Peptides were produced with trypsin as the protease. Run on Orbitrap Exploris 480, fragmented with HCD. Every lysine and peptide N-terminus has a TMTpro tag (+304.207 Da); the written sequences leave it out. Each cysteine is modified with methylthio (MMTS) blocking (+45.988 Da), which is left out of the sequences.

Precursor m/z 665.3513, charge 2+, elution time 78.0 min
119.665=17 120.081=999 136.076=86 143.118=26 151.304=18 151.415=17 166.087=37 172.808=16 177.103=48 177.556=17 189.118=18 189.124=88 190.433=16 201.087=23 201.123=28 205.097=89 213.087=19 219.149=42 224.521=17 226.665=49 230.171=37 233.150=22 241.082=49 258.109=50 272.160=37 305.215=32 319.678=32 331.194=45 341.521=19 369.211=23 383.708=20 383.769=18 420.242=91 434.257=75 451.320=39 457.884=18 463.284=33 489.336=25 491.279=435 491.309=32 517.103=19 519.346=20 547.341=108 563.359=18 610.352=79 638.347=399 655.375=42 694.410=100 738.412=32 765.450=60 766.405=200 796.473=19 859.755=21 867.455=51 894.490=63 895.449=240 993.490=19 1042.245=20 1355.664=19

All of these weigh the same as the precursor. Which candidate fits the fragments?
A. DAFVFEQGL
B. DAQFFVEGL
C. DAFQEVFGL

DAFQEVFGL, labeled C. The b and y ions that match come to 4 for A, 4 for B and 6 for C.

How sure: firm
Assignments:
mz,ion
120.081,immonium F
491.279,b(2)
638.347,b(3)
895.449,b(5)
766.405,b(4)
420.242,b(1)
205.097,FG internal
189.124,y(2)
610.352,a(3)
867.455,a(5)
258.109,QE internal
177.103,FG-CO internal
463.284,a(2)
738.412,a(4)
305.215,intact tag